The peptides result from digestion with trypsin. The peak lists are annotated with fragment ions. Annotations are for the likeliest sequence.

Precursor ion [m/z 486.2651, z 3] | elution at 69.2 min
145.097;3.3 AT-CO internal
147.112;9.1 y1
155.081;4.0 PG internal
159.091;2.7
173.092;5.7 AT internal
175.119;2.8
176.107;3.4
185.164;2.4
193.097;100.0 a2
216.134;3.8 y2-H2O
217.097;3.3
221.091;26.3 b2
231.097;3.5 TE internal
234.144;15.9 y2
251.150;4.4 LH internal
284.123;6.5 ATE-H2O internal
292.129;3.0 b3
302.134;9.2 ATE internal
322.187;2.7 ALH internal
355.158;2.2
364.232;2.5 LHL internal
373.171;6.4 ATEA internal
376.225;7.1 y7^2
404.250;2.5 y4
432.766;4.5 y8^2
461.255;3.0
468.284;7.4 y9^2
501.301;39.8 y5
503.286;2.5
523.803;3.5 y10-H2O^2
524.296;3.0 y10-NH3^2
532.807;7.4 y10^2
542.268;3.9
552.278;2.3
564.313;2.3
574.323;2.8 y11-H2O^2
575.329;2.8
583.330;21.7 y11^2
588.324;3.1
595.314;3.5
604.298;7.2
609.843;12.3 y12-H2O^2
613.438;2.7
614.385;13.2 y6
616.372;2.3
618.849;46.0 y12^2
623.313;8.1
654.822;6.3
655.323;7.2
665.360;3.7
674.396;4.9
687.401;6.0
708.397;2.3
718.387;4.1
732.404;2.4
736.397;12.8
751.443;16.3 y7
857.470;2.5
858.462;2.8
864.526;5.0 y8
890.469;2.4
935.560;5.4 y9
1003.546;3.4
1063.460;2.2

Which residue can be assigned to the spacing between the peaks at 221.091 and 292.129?
The distance between the peaks is 71.038, which fits the residue mass of alanine (A), 71.037.

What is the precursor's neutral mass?
Using (m/z − 1.00728) × 3, the mass is 1455.773 Da.

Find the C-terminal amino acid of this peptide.
It is lysine (K).

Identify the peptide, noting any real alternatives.
#1 GYATEALHLPGISK - confident, 99%

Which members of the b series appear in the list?
b2 and b3.

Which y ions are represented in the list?
y1, y2, y4, y5, y6, y7, y8, y9, y10, y11 and y12.

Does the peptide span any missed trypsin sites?
The peptide contains none.